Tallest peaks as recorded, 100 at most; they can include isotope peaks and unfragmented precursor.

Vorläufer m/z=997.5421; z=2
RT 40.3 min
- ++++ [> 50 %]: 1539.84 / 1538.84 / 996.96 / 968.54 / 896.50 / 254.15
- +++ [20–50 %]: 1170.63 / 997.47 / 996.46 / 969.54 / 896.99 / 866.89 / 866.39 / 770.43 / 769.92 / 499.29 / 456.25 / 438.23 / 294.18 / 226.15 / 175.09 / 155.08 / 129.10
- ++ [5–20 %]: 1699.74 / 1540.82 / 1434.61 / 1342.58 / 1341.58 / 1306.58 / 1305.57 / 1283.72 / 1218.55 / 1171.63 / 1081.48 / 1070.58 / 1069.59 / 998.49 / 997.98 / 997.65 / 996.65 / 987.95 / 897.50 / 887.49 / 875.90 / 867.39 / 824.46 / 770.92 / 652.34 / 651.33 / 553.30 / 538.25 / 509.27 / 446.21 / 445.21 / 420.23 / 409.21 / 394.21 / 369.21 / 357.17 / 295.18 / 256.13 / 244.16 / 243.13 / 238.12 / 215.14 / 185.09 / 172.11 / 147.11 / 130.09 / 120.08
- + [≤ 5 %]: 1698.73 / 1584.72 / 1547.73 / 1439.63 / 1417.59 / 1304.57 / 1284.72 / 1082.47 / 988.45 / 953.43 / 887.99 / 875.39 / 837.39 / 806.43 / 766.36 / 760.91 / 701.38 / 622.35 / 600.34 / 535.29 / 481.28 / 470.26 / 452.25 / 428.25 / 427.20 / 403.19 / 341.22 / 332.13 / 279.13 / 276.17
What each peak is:
m/z 147.11: y1+
m/z 244.16: y2+
m/z 499.29: y5+
m/z 600.34: y6+
m/z 701.38: y7+
m/z 968.54: y10+
m/z 1069.59: y11+
m/z 1170.63: y12+
m/z 1283.72: y13+
m/z 1538.84: y16+
m/z 769.92: y16++
m/z 896.50: y19++
m/z 357.17: b4+
m/z 456.25: b5+
m/z 553.30: b6+
m/z 824.46: b9+
m/z 129.10: y1-H2O+
m/z 130.09: y1-NH3+
m/z 226.15: y2-H2O+
m/z 481.28: y5-H2O+
m/z 760.91: y16-H2O++
m/z 887.49: y19-H2O++
m/z 185.09: b2-H2O+
m/z 438.23: b5-H2O+
m/z 535.29: b6-H2O+
m/z 806.43: b9-H2O+
m/z 428.25: a5+
m/z 155.08: internal PG
m/z 215.14: internal LT
m/z 238.12: internal TPG-H2O
m/z 254.15: internal PGV
m/z 256.13: internal TPG
m/z 369.21: internal PSAL
m/z 470.26: internal PSALT
m/z 509.27: internal PGVPSA
m/z 770.43: y16++ M+1
m/z 887.99: y19-H2O++ M+1
m/z 896.99: y19++ M+1
m/z 897.50: y19++ M+2
m/z 969.54: y10+ M+1
m/z 1171.63: y12+ M+1
m/z 1284.72: y13+ M+1
m/z 1539.84: y16+ M+1
Interpretation: TTPGVPSALTTPGLTTPGTPK
Est. probability: 99%
Runners-up: none found
Chemical formula: C88H148N22O30
Precursor error: -1.8 ppm
Backbone bonds with an ion: 13 of 20
Protein: Dipeptidase 3 (DPEP3, Q9H4B8)
Location: 56-76
Protein's organism: Homo sapiens
Order not shown by the fragments: P3-G4, S7-A8, P12-L14, P17-T19

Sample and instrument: The sample was taken from Homo sapiens. The spectra were recorded with HCD fragmentation.